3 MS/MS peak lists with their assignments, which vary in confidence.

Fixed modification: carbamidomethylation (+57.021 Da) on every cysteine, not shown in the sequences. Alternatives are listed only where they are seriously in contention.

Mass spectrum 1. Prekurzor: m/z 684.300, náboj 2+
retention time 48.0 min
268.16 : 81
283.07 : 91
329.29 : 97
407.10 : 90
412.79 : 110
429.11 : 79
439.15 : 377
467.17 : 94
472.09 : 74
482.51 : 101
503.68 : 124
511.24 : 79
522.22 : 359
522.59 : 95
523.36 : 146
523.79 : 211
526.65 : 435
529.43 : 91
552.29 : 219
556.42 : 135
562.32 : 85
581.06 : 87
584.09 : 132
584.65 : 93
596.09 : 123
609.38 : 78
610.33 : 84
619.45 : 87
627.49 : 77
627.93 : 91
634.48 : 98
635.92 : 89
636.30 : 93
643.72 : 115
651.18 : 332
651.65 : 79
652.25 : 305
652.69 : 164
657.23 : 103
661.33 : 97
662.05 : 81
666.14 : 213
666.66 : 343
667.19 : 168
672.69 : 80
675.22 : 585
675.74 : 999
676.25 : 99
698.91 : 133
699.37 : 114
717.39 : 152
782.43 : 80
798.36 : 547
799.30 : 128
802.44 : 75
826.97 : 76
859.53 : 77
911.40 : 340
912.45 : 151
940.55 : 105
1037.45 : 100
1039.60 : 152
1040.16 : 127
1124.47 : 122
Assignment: EAGAQLM[+15.9949]EPMM[+15.9949]K [0.60] or EAGAQLM[+15.9949]EPM[+15.9949]MK [0.40]
Ion assignments (top candidate): 329.29: b4, 407.10: y3-H2O, 429.11: a5, 439.15: b5-H2O, 511.24: y8-H2O++, 522.22: y4, 552.29: b6-H2O, 651.18: y5, 675.74: precursor-H2O++, 699.37: b7-H2O, 717.39: b7, 798.36: y6, 799.30: y6 isotope, 911.40: y7, 912.45: y7 isotope, 1039.60: y8

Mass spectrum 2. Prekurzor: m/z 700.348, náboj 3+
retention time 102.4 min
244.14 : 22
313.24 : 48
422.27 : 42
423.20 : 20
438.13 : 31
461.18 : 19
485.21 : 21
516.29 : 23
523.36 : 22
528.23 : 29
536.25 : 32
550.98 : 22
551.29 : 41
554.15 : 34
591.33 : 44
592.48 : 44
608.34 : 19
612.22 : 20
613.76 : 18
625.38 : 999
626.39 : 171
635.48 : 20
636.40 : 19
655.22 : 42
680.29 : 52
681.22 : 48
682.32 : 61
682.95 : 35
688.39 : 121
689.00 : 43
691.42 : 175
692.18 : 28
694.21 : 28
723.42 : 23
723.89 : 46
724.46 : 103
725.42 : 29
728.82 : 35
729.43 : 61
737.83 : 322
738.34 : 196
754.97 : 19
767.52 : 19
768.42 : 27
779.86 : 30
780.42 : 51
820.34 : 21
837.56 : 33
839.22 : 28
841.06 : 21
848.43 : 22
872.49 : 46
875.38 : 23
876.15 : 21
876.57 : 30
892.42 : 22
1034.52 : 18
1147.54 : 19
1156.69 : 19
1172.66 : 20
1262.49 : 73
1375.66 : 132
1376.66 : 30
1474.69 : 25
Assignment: ASYTMTLDSYELVPPNVAK [0.99]
Share of listed intensity explained: 58%
Ion assignments: 313.24: y6++, 528.23: y5, 536.25: b5-H2O, 554.15: b5, 625.38: y6, 626.39: y6 isotope, 655.22: b6, 688.39: b12++, 724.46: y7, 725.42: y7 isotope, 728.82: b13-H2O++, 737.83: b13++, 768.42: b7, 837.56: y8, 1262.49: b11, 1375.66: b12, 1376.66: b12 isotope, 1474.69: b13

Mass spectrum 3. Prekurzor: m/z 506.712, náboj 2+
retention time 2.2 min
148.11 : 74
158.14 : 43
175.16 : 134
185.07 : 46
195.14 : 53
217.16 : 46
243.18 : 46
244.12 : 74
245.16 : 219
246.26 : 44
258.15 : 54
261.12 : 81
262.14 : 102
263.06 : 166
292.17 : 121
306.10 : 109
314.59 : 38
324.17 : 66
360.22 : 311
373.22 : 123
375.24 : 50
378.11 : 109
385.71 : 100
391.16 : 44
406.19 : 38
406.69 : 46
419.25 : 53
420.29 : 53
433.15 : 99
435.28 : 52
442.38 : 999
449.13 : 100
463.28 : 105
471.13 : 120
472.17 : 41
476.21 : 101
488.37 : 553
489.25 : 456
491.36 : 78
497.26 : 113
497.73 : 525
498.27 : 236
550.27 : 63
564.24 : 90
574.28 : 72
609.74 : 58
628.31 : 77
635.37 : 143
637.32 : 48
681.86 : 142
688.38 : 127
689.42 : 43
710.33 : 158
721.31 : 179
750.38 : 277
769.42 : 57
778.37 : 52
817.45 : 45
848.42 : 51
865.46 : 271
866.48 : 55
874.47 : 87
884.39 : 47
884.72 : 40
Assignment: YKGNTADDE [0.99]
Share of listed intensity explained: 32%
Ion assignments: 148.11: y1, 245.16: y2-H2O, 263.06: y2, 292.17: b2, 378.11: y3, 435.28: a4, 449.13: y4, 463.28: b4, 497.73: precursor-H2O++, 550.27: y5, 564.24: b5, 635.37: b6, 721.31: y7, 750.38: b7, 848.42: b8-NH3, 865.46: b8, 866.48: b8 isotope

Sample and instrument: Organism: Prymnesium parvum. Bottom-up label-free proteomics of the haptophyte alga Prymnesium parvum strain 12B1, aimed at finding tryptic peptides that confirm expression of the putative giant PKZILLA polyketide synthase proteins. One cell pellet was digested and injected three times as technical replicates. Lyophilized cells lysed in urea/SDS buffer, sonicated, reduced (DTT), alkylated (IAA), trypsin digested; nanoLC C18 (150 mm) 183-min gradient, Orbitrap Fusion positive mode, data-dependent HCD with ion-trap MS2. Experimental condition: strain: 12B1; material: lyophilized cell pellet; extract: tryptic peptides (urea/SDS lysate). Enzyme used for proteolysis: trypsin. Instrument: Orbitrap Fusion (fragmentation by CID). MS2 resolution: low (0.5 m/z tolerance).